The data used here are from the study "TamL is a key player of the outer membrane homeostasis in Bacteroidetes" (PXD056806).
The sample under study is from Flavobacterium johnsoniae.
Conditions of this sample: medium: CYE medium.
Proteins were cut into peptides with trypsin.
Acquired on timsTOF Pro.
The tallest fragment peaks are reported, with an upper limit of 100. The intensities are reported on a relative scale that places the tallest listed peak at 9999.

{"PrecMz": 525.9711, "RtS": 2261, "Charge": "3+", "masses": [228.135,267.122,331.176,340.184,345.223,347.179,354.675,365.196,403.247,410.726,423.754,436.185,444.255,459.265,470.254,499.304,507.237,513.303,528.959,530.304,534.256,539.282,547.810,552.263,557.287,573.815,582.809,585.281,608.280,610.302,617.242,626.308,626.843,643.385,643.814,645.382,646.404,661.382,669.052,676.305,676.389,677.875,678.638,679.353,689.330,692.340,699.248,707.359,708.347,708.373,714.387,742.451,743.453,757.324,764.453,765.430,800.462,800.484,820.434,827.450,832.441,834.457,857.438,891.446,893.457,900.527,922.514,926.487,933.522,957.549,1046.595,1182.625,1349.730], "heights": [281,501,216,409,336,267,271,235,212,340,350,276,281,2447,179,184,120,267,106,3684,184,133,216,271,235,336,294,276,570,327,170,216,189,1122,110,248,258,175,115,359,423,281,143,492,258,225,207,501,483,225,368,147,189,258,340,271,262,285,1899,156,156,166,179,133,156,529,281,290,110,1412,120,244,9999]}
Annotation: 1349.730 y15, 530.304 y6, 459.265 y5, 957.549 y11, 643.385 y7, 900.527 y10, 676.389 b7, 345.223 y3, 582.809 y13-NH3++, 228.135 int(GAV), 547.810 y12++, 626.843 y14++, 834.457 b9, 742.451 y8, 1046.595 b11, 933.522 b10
Peptide: LIPASHGTGVIAGGAVR
Reliability: 99%
Theoretical neutral mass: 1574.8893 Da | Intensity explained: 57% | Backbone bonds with an ion: 10 of 16 | Neutral mass: 1574.891 Da | Specificity: one end was not made by the enzyme | Order taken from the database: A4-S5, T8-G9, A15-R17